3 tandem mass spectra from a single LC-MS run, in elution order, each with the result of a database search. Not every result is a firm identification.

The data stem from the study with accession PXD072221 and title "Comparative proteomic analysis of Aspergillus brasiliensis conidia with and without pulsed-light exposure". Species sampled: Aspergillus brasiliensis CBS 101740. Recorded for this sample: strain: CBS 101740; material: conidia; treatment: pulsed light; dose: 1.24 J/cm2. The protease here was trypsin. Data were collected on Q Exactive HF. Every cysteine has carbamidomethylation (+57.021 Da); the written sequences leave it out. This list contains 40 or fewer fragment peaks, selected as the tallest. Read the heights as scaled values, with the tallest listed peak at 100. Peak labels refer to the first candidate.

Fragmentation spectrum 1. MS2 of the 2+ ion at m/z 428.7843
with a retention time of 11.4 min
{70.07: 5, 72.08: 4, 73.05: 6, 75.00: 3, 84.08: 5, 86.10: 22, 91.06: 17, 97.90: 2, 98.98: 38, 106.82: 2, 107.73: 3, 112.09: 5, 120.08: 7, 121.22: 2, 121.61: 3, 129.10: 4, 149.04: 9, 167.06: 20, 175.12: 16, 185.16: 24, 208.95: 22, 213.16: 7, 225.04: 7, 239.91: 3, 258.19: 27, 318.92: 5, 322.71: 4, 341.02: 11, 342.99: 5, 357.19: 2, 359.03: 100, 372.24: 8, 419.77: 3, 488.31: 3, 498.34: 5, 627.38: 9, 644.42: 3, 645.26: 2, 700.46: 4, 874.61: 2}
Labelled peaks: no ion series assigned
Candidate sequences: no peptide assigned

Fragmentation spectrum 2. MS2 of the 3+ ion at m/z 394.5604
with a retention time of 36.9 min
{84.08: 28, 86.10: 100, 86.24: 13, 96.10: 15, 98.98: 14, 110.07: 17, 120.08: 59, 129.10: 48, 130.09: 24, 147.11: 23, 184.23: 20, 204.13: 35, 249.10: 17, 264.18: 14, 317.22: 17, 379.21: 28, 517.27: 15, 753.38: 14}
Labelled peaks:
86.10: L/I immonium
129.10: y1-H2O
204.13: y2
84.08: K-NH3 immonium
130.09: y1-NH3
147.11: y1
317.22: y3
Candidate sequences: {"KSYAKTWIGK": "likely"}

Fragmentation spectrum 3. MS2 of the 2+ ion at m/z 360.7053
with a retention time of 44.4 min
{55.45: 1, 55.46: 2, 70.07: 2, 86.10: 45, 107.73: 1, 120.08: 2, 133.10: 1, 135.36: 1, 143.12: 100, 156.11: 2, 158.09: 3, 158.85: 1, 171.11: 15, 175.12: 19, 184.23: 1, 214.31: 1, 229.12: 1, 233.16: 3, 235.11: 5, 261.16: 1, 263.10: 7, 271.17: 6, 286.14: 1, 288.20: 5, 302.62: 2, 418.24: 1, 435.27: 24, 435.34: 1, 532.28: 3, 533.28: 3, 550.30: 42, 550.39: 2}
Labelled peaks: no ion series assigned
Candidate sequences: unassigned